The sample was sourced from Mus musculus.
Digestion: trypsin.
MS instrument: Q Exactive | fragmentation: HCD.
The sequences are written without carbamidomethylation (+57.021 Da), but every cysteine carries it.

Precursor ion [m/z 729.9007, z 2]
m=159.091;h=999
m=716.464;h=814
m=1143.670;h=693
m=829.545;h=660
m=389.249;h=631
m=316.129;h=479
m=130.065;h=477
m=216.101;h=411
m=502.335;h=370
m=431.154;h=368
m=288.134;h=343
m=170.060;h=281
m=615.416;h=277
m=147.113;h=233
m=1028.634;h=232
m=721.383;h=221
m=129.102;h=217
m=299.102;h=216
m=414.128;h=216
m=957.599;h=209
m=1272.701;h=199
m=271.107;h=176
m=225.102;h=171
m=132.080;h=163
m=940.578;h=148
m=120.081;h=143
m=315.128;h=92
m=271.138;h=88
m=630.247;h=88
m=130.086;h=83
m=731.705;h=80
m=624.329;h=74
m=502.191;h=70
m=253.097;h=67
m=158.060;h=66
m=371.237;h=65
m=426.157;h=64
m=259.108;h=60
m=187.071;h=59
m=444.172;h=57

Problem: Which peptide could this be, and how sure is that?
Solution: WEDAQITLLK(gg)K
Match probability: 0.99

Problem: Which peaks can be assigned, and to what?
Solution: y1 = 147.113, y2 = 389.249, y3 = 502.335, y4 = 615.416, y5 = 716.464, y6 = 829.545, y7 = 957.599, y8 = 1028.634, y9 = 1143.670, y10 = 1272.701, b2 = 316.129, b3 = 431.154, b4 = 502.191, b5 = 630.247, y1-H2O = 129.102, y1-NH3 = 130.086, y2-H2O = 371.237, y7-NH3 = 940.578, a2 = 288.134, precursor-NH3^2+ = 721.383, int DA = 187.071, int DAQ = 315.128, int EDAQ = 444.172, imm. W = 159.091

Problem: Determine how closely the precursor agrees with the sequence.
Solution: The error is -0.7 ppm relative to the theoretical m/z of 729.9012.

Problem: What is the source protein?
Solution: Sorting nexin-2 (Snx2, Q9CWK8), residues 417 to 427.